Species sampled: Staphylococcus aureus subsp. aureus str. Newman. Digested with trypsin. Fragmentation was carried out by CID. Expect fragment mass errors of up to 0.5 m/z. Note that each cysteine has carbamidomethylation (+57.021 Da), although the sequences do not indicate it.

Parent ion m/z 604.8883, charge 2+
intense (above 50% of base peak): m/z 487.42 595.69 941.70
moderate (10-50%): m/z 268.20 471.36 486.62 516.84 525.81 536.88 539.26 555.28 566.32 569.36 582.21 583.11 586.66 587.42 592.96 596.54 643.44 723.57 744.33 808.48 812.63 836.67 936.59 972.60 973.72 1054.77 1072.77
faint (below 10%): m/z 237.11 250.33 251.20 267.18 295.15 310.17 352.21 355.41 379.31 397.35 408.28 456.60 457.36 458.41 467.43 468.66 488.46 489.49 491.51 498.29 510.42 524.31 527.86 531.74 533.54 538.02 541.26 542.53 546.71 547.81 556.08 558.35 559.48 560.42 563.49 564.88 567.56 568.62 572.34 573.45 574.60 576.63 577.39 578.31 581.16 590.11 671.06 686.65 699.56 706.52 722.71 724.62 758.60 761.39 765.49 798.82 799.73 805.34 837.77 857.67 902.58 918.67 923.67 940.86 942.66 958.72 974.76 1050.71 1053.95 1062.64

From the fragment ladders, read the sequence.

For precursor m/z 604.8883 and charge 2+: neutral mass 1207.762 Da.

Reading the y ions from the C-terminus, with water plus a proton (19.018) as the start:
y? 268.20: +249.18 = a gap (residues unknown)
y? 397.35: +129.15 = E
y? 510.42: +113.07 = L/I
y? 723.57: +213.15 = possibly G + R, or N + V
y? 836.67: +113.10 = L/I
y? 973.72: +137.05 = H
y? 1072.77: +99.05 = V
From the end of the y ladder to the whole peptide (MH+): 136.00 = a gap (residues unknown)

b series, N-terminal residue first, counted from a proton (1.007):
b? 699.56: +698.55 = a gap (residues unknown)
b? 812.63: +113.07 = L/I
b? 941.70: +129.07 = E
b? 1054.77: +113.07 = L/I
Remaining mass between the last b ion and MH+ - H2O: 135.99 = a gap (residues unknown)

Partial sequence: [136.00 Da]VHL[213.15 Da]LEL[135.99 Da]. L = Leu or Ile.

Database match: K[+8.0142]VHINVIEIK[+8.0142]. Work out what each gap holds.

K[+8.0142] accounts for the 136.00 gap (calc. 136.109).
NV accounts for the 213.15 gap (calc. 213.111).
K[+8.0142] accounts for the 135.99 gap (calc. 136.109).
Whole peptide: calculated 1207.762 Da, measured 1207.762.

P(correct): 99%
Interpreted peaks: 250.33 = y2-H2O, 268.20 = y2, 355.41 = b3-H2O, 379.31 = y3-H2O, 397.35 = y3, 471.36 = b8++, 487.42 = y8++, 510.42 = y4, 536.88 = y9++, 595.69 = prec-H2O++, 699.56 = b6, 706.52 = y6-NH3, 723.57 = y6, 724.62 = y6 isotope, 812.63 = b7, 836.67 = y7, 837.77 = y7 isotope, 923.67 = b8-H2O, 941.70 = b8, 942.66 = b8 isotope, 973.72 = y8, 974.76 = y8 isotope, 1054.77 = b9, 1072.77 = y9